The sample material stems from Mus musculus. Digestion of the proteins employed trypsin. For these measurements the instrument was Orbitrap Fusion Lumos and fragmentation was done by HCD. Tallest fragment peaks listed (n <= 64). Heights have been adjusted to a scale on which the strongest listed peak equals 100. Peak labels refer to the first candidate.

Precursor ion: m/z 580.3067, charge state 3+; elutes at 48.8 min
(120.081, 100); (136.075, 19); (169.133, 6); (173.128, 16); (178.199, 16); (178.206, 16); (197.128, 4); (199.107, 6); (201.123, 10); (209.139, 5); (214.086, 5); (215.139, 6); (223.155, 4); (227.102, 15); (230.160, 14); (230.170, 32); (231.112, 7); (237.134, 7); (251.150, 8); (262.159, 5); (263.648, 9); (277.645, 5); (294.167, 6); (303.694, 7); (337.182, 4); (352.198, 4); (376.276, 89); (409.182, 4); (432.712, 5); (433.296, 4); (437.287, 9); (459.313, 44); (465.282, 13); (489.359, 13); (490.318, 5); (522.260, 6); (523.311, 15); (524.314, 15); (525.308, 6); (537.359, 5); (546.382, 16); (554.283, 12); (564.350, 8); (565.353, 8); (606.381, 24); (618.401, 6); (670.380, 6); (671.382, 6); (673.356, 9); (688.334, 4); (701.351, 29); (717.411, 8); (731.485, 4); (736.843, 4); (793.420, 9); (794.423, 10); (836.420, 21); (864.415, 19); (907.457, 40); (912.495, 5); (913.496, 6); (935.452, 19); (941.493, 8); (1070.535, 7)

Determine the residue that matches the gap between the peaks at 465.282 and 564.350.
The two peaks differ by 99.068; this matches valine (V), residue mass 99.068.

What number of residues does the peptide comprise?
13 amino acid residues.

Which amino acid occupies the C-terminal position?
Lysine, written K.

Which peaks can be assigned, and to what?
120.081 -> immonium F, 197.128 -> b2-H2O, 215.139 -> b2, 230.160 -> y2-CH4SO^2, 230.170 -> whole tag, 262.159 -> y2^2, 352.198 -> int. TLH, 376.276 -> y1, 409.182 -> int. HVGD, 437.287 -> a4, 459.313 -> y2-CH4SO, 465.282 -> b4, 523.311 -> y2, 564.350 -> b5, 606.381 -> y3-CH4SO, 670.380 -> y3, 793.420 -> b8

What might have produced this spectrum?
LTLHVGDGFEFM(ox)K(tmt), probability 0.99

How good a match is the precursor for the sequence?
With a calculated m/z of 580.3060, the error comes to +1.1 ppm.

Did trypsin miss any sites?
Missed cleavages: none.